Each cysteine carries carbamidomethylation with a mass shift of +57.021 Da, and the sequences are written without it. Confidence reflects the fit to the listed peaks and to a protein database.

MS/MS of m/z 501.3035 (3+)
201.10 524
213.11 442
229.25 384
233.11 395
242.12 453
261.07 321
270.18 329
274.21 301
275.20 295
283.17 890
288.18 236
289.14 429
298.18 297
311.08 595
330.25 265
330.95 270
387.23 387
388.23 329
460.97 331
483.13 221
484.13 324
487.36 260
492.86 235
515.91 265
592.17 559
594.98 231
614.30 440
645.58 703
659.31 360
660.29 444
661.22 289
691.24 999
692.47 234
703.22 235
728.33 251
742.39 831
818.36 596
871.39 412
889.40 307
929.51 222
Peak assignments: 487.36 y4, 728.33 y7, 929.51 y9, 515.91 y10++, 594.98 y12++, 645.58 y13++, 213.11 b2, 660.29 b7, 330.95 b7++, 614.30 b13++
Ranked matches:
  VITSATSNGALVLKK - very strong, 99%
Monoisotopic mass: 1500.8875 Da
Precursor neutral mass: 1500.889 Da

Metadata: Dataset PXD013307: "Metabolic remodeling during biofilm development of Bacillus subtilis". The origin of the sample is Bacillus subtilis subsp. subtilis NCIB 3610 = ATCC 6051 = DSM 10. Conditions of this sample: strain: NCIB 3610; material: pellicle biofilm cells; time: 32 h. Enzymatic digestion was performed using trypsin. Fragmentation | HCD. Fragments were measured at unit resolution, so match them within 0.5 m/z.